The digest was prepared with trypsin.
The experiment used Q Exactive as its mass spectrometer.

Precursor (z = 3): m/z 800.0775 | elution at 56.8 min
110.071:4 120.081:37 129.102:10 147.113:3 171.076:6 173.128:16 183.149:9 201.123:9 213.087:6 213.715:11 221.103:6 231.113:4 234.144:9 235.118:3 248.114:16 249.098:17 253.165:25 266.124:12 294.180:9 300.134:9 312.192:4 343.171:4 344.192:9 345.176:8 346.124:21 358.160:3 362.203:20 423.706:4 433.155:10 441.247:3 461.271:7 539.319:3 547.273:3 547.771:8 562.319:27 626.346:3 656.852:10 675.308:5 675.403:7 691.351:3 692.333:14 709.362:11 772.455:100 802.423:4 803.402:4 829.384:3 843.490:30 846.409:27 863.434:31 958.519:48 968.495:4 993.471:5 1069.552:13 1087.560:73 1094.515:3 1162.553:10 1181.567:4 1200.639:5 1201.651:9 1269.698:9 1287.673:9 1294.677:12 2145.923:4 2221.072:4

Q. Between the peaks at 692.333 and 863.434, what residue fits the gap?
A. For a gap of 171.101, the match is lysine (K) with carbamylation, with residue mass 171.101.

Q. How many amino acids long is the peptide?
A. 21 amino acid residues.

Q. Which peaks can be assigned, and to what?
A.
mz,ion
147.113,y1 +K
234.144,y2 +S
362.203,y3 +Q
461.271,y4 +V
562.319,y5 +T
675.403,y6 +I
772.455,y7 +P
843.490,y8 +A
958.519,y9 +D
1087.560,y10 +E
1200.639,y11 +I
1287.673,y12 +S
266.124,b2 +QH
692.333,b6
863.434,b7 +K(+43.01)
129.102,y1-H2O
344.192,y3-H2O
345.176,y3-NH3
1069.552,y10-H2O
248.114,b2-H2O
249.098,b2-NH3
675.308,b6-NH3
846.409,b7-NH3
423.706,b7-NH3++
993.471,b8-NH3
1094.515,b9-NH3
547.273,b9-H2O++
547.771,b9-NH3++
1181.567,b10-NH3
173.128,int. SI-CO
201.123,int. SI
213.087,int. PD
235.118,int. HP
294.180,int. PIT-H2O
312.192,int. PIT
358.160,int. IED
539.319,int. PITVQ
626.346,int. PITVQS
110.071,imm(H)
120.081,imm(F)

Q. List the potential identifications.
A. QHPDTLK(+43.01)FTSIEDAPITVQSK, fairly high

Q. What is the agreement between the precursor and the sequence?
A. The calculated m/z equals 800.0798; accordingly, the error equals -2.9 ppm.